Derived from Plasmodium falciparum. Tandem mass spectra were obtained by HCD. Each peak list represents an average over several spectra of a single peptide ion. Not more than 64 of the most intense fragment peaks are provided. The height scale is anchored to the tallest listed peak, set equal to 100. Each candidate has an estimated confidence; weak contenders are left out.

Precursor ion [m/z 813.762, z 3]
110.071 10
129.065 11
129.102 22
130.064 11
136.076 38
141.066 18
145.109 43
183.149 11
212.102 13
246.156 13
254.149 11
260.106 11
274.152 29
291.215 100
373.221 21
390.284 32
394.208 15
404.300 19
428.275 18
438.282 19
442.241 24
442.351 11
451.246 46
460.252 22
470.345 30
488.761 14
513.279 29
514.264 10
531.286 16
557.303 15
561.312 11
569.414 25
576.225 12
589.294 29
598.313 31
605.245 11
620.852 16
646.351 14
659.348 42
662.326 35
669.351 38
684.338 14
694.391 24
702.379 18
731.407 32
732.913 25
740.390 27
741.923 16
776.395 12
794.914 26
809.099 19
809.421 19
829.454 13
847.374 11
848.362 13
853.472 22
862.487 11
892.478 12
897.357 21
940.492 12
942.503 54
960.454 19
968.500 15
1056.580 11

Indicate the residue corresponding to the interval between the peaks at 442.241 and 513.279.
The gap amounts to 71.038; the matching residue is alanine (A) at residue mass 71.037.

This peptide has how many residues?
17 amino acid residues.

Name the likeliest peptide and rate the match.
(+144.10)-E(-18.01)VSAQW(+15.99)DQLK(+144.10)DLAAFC(+57.02)K(+144.10) 99%

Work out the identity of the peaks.
mz,ion
145.109,whole tag
291.215,y(1)
442.241,b(3)
451.246,y(2)
513.279,b(4)
598.313,y(3)
620.852,y(8)²⁺
669.351,y(4)
732.913,y(10)-NH3²⁺
740.390,y(5)
853.472,y(6)
968.500,y(7)